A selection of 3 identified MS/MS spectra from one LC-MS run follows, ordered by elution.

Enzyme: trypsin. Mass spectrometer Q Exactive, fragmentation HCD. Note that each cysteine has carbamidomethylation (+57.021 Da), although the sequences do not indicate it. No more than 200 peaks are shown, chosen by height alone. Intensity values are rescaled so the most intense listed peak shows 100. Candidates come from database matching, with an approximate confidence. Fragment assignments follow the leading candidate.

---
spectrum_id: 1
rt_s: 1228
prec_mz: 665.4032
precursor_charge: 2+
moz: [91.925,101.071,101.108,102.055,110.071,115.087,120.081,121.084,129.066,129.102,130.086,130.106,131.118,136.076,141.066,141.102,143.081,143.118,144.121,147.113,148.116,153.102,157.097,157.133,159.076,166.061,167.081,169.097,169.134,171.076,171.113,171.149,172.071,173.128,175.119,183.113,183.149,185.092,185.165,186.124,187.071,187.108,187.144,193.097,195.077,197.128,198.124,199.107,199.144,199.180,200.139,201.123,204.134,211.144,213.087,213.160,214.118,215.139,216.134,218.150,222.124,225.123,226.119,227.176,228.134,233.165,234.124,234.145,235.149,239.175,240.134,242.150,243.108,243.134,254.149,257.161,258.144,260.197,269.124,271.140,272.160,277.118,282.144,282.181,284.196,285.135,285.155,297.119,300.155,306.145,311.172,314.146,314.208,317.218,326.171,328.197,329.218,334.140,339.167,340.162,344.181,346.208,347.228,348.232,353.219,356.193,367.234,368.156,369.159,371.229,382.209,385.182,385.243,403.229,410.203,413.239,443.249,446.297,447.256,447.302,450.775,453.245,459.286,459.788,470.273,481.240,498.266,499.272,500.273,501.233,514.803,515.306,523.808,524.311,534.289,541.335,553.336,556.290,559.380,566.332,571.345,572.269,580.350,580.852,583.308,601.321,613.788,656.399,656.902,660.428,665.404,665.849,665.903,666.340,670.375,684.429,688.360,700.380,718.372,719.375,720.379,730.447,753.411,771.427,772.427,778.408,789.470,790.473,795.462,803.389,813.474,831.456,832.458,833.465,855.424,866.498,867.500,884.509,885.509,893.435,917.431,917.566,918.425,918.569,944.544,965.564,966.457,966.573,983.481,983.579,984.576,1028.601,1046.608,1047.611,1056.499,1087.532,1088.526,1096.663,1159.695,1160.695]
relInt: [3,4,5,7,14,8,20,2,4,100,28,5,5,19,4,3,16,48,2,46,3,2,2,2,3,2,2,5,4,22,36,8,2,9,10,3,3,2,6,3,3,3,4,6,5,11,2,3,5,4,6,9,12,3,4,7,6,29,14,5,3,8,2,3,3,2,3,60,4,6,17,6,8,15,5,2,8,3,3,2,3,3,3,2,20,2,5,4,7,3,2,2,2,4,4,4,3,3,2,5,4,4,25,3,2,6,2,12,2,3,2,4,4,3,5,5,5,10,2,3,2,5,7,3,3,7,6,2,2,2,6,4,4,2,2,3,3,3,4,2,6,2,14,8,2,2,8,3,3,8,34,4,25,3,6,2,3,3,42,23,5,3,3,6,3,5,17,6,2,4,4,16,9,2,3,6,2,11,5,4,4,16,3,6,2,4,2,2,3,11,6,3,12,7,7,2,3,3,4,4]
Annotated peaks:
147.11	y1+
234.15	y2+
347.23	y3+
446.30	y4+
559.38	y5+
660.43	y6+
789.47	y7+
917.57	y8+
459.29	y8++
1046.61	y9+
523.81	y9++
1159.70	y10+
580.35	y10++
171.11	b2+
284.20	b3+
413.24	b4+
541.34	b5+
670.38	b6+
771.43	b7+
884.51	b8+
983.58	b9+
1096.66	b10+
129.10	y1-H2O+
130.09	y1-NH3+
216.13	y2-H2O+
329.22	y3-H2O+
450.78	y8-NH3++
1028.60	y9-H2O+
514.80	y9-H2O++
571.35	y10-H2O++
153.10	b2-H2O+
753.41	b7-H2O+
866.50	b8-H2O+
965.56	b9-H2O+
143.12	a2+
385.24	a4+
656.40	p-H2O++
665.40	p++
314.21	TIV internal
326.17	ETI-H2O internal
344.18	ETI internal
353.22	LEK-H2O internal
371.23	LEK internal
443.25	ETIV internal
500.27	LEKE internal
101.11	imm. K
102.06	imm. E
130.11	y1-H2O+ isotope
144.12	a2+ isotope
148.12	y1+ isotope
235.15	y2+ isotope
348.23	y3+ isotope
447.30	y4+ isotope
459.79	y8++ isotope
515.31	y9-H2O++ isotope
524.31	y9++ isotope
580.85	y10++ isotope
656.90	p-H2O++ isotope
665.90	p++ isotope
772.43	b7+ isotope
790.47	y7+ isotope
867.50	b8-H2O+ isotope
885.51	b8+ isotope
918.57	y8+ isotope
966.57	b9-H2O+ isotope
984.58	b9+ isotope
1047.61	y9+ isotope
1160.70	y10+ isotope
Call: GLLEKETIVLSK - near certain, 99%
Formula: C60H108N14O19
Share of listed intensity explained: 50%
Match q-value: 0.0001
Residues whose order the peaks leave open: G1-L2

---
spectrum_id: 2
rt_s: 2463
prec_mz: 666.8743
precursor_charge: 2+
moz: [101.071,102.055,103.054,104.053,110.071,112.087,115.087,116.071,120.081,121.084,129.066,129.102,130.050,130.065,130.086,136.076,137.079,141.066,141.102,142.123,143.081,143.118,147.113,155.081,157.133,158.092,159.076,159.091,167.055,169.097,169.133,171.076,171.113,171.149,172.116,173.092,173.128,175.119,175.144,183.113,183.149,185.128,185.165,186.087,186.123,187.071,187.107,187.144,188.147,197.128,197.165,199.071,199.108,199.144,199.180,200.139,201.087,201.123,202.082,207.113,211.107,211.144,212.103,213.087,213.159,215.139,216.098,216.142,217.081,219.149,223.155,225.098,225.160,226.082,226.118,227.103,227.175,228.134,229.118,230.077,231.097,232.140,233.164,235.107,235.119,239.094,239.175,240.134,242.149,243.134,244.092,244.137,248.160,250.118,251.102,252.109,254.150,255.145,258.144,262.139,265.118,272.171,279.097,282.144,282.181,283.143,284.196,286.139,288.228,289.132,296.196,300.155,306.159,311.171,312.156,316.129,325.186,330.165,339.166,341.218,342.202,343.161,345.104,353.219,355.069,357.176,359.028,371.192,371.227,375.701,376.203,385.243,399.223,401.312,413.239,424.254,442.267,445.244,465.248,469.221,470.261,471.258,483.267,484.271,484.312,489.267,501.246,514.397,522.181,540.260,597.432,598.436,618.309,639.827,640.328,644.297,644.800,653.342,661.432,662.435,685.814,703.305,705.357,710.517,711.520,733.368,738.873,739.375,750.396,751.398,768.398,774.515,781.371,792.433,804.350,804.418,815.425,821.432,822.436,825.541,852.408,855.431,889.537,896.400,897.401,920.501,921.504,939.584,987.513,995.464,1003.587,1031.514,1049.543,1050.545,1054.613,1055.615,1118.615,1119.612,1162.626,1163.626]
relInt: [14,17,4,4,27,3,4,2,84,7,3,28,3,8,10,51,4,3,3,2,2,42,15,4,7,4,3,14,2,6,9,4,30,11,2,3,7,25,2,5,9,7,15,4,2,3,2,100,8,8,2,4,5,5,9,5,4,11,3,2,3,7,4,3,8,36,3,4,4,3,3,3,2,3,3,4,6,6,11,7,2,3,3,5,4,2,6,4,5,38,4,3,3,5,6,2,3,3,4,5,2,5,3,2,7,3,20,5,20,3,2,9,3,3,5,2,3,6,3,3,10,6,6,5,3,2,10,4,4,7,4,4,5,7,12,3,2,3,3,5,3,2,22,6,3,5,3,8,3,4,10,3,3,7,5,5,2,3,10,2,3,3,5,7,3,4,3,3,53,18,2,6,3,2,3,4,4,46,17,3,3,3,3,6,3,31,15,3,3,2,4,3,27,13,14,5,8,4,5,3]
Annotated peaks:
175.12	y1+
306.16	y2+
469.22	y3+
540.26	y4+
653.34	y5+
750.40	y6+
375.70	y6++
821.43	y7+
920.50	y8+
1049.54	y9+
1162.63	y10+
171.11	b2+
284.20	b3+
413.24	b4+
158.09	y1-NH3+
289.13	y2-NH3+
733.37	y6-NH3+
143.12	a2+
385.24	a4+
282.14	EVA-H2O internal
282.18	APL internal
300.16	EVA internal
342.20	IEV internal
353.22	APLA internal
445.24	PLAY internal
102.06	imm. E
104.05	imm. M
112.09	imm. R-NH3
136.08	imm. Y
137.08	imm. Y isotope
172.12	b2+ isotope
376.20	y6++ isotope
751.40	y6+ isotope
822.44	y7+ isotope
921.50	y8+ isotope
1050.55	y9+ isotope
1163.63	y10+ isotope
Call: GIIEVAPLAYMR - very likely, 90%; alternatively GLIEVAPLAYMR - long shot, 5%
These differ only by I and L, which have the same mass.
Formula: C61H101N15O16S
Share of listed intensity explained: 32%
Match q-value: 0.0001
Residues whose order the peaks leave open: G1-I2

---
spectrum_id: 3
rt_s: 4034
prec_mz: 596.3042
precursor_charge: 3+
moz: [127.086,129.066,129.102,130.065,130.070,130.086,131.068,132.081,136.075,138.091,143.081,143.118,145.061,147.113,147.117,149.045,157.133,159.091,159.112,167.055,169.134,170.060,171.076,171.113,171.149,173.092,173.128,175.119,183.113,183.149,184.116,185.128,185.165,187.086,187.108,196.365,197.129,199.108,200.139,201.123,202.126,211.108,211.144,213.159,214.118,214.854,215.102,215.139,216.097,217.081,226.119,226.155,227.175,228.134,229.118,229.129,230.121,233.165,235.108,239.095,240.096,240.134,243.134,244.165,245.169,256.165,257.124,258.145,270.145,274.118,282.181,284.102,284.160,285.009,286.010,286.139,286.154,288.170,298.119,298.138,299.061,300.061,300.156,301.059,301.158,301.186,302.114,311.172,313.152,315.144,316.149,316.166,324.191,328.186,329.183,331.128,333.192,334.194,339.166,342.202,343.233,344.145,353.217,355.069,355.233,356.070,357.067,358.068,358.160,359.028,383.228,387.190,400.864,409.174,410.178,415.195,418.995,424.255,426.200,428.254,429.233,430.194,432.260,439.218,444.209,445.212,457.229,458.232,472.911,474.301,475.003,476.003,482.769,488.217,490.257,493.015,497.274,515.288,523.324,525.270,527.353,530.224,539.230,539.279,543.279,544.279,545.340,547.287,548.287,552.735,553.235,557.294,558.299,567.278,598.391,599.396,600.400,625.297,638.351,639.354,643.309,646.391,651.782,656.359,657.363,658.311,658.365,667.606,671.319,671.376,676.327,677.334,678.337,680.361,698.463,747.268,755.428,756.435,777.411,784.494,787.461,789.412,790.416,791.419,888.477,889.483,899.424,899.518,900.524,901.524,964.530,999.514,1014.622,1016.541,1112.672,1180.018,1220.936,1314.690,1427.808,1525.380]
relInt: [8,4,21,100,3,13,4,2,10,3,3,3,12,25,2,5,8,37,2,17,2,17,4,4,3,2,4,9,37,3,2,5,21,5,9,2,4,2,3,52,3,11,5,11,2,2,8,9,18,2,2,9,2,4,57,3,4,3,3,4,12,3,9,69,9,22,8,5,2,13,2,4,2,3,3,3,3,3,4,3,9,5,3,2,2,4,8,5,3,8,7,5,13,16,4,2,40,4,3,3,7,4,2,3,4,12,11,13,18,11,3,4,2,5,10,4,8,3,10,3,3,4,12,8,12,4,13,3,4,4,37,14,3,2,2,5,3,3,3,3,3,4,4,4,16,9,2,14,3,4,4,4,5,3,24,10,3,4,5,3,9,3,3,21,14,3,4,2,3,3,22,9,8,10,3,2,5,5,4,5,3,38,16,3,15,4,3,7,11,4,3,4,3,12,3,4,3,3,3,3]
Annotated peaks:
147.11	y1+
333.19	y2+
432.26	y3+
547.29	y4+
676.33	y5+
789.41	y6+
888.48	y7+
1016.54	y8+
229.12	b2+
342.20	b3+
457.23	b4+
643.31	b5+
899.42	b7+
129.10	y1-H2O+
130.09	y1-NH3+
316.17	y2-NH3+
999.51	y8-NH3+
211.11	b2-H2O+
324.19	b3-H2O+
439.22	b4-H2O+
625.30	b5-H2O+
201.12	a2+
429.23	a4+
328.19	VID internal
344.15	EDV internal
358.16	LED internal
415.20	IDW internal
530.22	EDVW internal
159.09	imm. W
202.13	a2+ isotope
230.12	b2+ isotope
334.19	y2+ isotope
458.23	b4+ isotope
548.29	y4+ isotope
677.33	y5+ isotope
790.42	y6+ isotope
791.42	y6+ 2nd isotope
889.48	y7+ isotope
Call: EVIDWQQVLEDVWK - near certain, 99%
Formula: C83H123N19O25
Share of listed intensity explained: 32%
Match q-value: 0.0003
Residues whose order the peaks leave open: E1-V2